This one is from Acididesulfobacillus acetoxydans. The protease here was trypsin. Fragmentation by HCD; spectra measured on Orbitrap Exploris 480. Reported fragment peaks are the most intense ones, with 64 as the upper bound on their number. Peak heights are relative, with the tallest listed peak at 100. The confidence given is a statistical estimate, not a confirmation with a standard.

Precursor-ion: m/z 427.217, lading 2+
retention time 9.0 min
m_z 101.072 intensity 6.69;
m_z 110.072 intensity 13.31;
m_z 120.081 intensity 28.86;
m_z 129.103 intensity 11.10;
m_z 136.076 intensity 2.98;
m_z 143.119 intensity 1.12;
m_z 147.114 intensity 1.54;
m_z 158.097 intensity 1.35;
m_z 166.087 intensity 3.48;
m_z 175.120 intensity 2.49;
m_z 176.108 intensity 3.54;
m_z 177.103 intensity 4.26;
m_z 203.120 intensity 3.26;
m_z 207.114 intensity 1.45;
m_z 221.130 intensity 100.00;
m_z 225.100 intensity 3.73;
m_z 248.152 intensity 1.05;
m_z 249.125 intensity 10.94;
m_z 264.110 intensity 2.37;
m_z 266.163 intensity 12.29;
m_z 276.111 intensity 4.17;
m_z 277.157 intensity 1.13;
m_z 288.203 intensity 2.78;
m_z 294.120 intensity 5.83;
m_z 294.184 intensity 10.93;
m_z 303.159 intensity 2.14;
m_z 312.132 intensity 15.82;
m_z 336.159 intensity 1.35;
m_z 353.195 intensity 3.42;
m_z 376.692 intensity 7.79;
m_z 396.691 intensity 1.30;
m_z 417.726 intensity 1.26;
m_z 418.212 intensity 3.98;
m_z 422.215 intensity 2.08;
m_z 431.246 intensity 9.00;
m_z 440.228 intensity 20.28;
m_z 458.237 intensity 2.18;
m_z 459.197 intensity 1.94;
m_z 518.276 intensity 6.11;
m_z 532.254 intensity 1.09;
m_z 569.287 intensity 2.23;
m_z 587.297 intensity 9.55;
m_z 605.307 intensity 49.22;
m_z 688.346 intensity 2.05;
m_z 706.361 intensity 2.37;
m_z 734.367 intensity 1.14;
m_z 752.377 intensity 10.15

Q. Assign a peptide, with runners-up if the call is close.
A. TFSSHKF (99%)

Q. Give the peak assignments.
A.
mz,ion
110.072,immonium H
120.081,immonium F
166.087,y1
221.130,a2
225.100,int SH
249.125,b2
266.163,int HK
277.157,y2-17
294.120,int SSH-18
294.184,y2
303.159,y5^2
312.132,int SSH
336.159,b3
353.195,int SHK
376.692,y6^2
418.212,precursor-18^2
431.246,y3
440.228,int SSHK
518.276,y4
587.297,y5-18
605.307,y5
688.346,b6
734.367,y6-18
752.377,y6

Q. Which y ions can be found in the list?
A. y1, y2, y3, y4, y5 and y6.

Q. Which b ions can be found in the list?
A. b2, b3 and b6.